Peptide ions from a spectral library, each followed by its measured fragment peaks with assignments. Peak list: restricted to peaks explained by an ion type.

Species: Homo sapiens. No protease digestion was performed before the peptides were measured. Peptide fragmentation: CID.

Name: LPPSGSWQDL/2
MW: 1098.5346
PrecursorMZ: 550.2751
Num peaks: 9
247.13 27 y(2)
357.18 16 y(3)-H2O
395.23 18 b(4)
452.25 20 b(5)
561.27 30 y(4)
705.32 19 y(6)
725.36 40 b(7)
853.42 100 b(8)
968.45 72 b(9)
Certainty: 99%

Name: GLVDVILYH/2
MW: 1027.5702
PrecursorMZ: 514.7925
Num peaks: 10
319.14 41 y(2)
385.21 26 b(4)
429.74 22 y(7)++
432.22 43 y(3)
484.28 80 b(5)
545.31 100 y(4)
597.36 37 b(6)
710.44 48 b(7)
759.41 83 y(6)
858.47 44 y(7)
Certainty: 99%

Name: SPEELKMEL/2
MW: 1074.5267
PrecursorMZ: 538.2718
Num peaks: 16
243.13 17 y(2)-H2O
296.12 16 b(3)-H2O
392.18 20 y(3)
443.18 26 b(4)
463.72 15 b(8)-H2O++
472.72 55 b(8)++
494.76 68 y(8)++
502.27 21 y(4)-H2O
520.29 38 y(4)
556.26 40 b(5)
633.36 53 y(5)
684.36 23 b(6)
762.41 52 y(6)
815.40 29 b(7)
891.45 50 y(7)
944.44 100 b(8)
Certainty: 99%